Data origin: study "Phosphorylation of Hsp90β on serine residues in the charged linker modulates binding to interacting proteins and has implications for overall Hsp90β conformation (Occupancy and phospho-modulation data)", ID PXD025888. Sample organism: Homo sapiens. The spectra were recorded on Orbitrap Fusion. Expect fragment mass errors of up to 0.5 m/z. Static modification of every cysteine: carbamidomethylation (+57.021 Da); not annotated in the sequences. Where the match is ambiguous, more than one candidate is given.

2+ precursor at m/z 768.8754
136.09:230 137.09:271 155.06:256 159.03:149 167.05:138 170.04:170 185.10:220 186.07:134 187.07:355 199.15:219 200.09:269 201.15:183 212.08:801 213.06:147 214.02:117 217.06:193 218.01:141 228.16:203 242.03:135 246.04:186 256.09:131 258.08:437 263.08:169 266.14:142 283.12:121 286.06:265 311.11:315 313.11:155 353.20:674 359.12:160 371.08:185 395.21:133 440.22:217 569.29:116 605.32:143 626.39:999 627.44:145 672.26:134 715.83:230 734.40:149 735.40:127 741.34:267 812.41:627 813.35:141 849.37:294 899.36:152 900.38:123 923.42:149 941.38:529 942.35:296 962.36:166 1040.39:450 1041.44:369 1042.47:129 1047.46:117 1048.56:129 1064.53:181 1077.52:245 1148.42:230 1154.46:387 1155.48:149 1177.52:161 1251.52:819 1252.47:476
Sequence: VWPNVEADGSEPTK[Label:13C(6)15N(2)]
Certainty: 99%
Modified residues: a heavy SILAC label on K14; Formula: C61[13C]6H101N15[15N]2O24; Precursor mass error: +1.0 ppm; Explained intensity: 49%; Cleavages seen: 10 of 13; Protein's organism: Homo sapiens; Order not fixed by the main ion series: V1-W2, D8-G9, S10-E11
Ions assigned:
136.09 230 ?
137.09 271 y(1)-H2O
155.06 256 y(1)
159.03 149 imm W
167.05 138 ?
170.04 170 ?
185.10 220 ?
186.07 134 ?
187.07 355 ?
199.15 219 ?
200.09 269 ?
201.15 183 ?
212.08 801 ?
213.06 147 ?
214.02 117 ?
217.06 193 ?
218.01 141 ?
228.16 203 ?
242.03 135 ?
246.04 186 ?
256.09 131 y(2)
258.08 437 a(2)
263.08 169 ?
266.14 142 ?
283.12 121 ?
286.06 265 b(2)
311.11 315 ?
313.11 155 ?
353.20 674 y(3)
359.12 160 ?
371.08 185 y(7)(2+)
395.21 133 ?
440.22 217 ?
569.29 116 y(5)
605.32 143 ?
626.39 999 y(6) or y(12)(2+)
627.44 145 ?
672.26 134 ?
715.83 230 ?
734.40 149 ?
735.40 127 ?
741.34 267 y(7)
812.41 627 y(8)
813.35 141 y(8) isotope
849.37 294 ?
899.36 152 ?
900.38 123 ?
923.42 149 ?
941.38 529 y(9)
942.35 296 y(9) isotope
962.36 166 ?
1040.39 450 y(10)
1041.44 369 y(10) isotope
1042.47 129 ?
1047.46 117 ?
1048.56 129 ?
1064.53 181 ?
1077.52 245 ?
1148.42 230 ?
1154.46 387 y(11)
1155.48 149 y(11) isotope
1177.52 161 ?
1251.52 819 y(12)
1252.47 476 y(12) isotope